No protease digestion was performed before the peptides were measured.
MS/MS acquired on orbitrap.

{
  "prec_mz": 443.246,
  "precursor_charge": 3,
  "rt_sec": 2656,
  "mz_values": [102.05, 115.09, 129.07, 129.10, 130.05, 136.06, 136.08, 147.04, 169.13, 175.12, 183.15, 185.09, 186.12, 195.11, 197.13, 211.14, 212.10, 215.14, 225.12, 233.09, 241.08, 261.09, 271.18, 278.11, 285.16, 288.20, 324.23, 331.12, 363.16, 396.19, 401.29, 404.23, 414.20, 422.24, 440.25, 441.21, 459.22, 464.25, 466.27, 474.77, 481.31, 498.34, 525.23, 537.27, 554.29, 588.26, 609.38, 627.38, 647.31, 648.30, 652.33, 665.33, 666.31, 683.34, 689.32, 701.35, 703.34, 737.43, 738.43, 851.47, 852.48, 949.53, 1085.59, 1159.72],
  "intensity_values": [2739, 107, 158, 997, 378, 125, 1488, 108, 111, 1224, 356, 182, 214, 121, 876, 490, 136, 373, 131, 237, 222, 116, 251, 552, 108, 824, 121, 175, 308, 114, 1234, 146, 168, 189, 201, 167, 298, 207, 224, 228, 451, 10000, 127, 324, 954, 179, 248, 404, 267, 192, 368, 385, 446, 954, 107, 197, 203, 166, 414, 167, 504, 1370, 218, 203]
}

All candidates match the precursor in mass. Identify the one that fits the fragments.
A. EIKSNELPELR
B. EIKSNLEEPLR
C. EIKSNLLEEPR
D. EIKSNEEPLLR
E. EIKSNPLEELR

Answer: D
b and y ions that find a matching peak: 5 for A, 3 for B, 3 for C, 7 for D and 3 for E.

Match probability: 0.99
Fragment ions:
mz,ion
175.12,y1
183.15,int(PL-CO)
211.14,int(PL)
215.14,a2
225.12,b2-H2O
271.18,y2-NH3
288.20,y2
324.23,int(PLL)
331.12,int(SNE)
401.29,y3
440.25,b4-H2O
459.22,int(KSNE)
481.31,y4-NH3
498.34,y4
554.29,b5-H2O
609.38,y5-H2O
627.38,y5
683.34,b6-H2O
701.35,b6
1085.59,y9